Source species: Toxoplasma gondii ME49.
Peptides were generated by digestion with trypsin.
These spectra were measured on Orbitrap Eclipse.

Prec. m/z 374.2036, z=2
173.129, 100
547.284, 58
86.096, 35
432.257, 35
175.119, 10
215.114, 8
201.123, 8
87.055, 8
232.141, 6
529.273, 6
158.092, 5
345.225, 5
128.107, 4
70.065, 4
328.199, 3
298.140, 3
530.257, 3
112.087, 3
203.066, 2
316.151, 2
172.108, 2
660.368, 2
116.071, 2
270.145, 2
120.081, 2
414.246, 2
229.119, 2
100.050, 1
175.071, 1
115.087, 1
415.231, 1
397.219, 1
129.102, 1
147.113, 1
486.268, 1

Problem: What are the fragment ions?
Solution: 175.119 (y1), 232.141 (y2), 345.225 (y3), 432.257 (y4), 547.284 (y5), 660.368 (y6), 201.123 (b2), 316.151 (b3), 158.092 (y1-NH3), 215.114 (y2-NH3), 328.199 (y3-NH3), 414.246 (y4-H2O), 415.231 (y4-NH3), 529.273 (y5-H2O), 530.257 (y5-NH3), 298.140 (b3-H2O), 173.129 (a2), 175.071 (int(DS-CO)), 203.066 (int(DS)), 229.119 (int(LD)), 86.096 (L/I immonium), 112.087 (R-NH3 immonium)

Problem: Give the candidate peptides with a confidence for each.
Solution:
* SLDSIGR	firm, 99%

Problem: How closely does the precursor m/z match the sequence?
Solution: Theoretical m/z 374.2034; mass error +0.5 ppm.

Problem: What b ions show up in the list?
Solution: b2 and b3.

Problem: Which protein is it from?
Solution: Uncharacterized protein (TGME49_323100, S8G8C4), residues 93 to 99.